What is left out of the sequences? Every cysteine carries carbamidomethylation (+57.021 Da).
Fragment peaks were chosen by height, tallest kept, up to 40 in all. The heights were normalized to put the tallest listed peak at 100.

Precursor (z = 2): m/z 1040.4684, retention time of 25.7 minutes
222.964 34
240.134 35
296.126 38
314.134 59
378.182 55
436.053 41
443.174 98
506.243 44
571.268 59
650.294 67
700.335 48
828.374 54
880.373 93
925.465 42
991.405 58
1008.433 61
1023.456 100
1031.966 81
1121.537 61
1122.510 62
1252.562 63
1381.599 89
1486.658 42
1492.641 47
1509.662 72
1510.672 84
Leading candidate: SPEEKQEMLQTEGSQCAK
Conf.: confident, 99%
Mods: only the fixed ones | Molecular formula: C83H138N24O34S2 | Theoretical neutral mass: 2078.9249 Da | Precursor mass error: -1.3 ppm | Matched intensity: 74% | Bonds covered: 11 of 17 | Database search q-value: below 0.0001 | Taxon: Homo sapiens | Measured neutral mass: 2078.922 Da | Order not fixed by the main ion series: S1-E3, T11-E12, G13-S14, C16-K18
What each peak is:
222.964 34 none
240.134 35 none
296.126 38 b3-H2O
314.134 59 b3
378.182 55 y3
436.053 41 none
443.174 98 b4
506.243 44 y4
571.268 59 b5
650.294 67 y6
700.335 48 none
828.374 54 b7
880.373 93 y8
925.465 42 none
991.405 58 y9-NH3
1008.433 61 y9
1023.456 100 none
1031.966 81 prec-NH3++
1121.537 61 y10
1122.510 62 none
1252.562 63 y11
1381.599 89 y12
1486.658 42 none
1492.641 47 y13-NH3
1509.662 72 y13
1510.672 84 y13 M+1

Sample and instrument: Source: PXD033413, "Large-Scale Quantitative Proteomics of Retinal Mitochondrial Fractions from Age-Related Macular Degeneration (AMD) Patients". The sample material stems from Homo sapiens. Sample conditions: material: retinal pigment epithelium, organelle-enriched fraction; clinical group: no AMD (Minnesota Grading System stage 1). Enzyme: trypsin. The spectra were recorded on Orbitrap Fusion Lumos.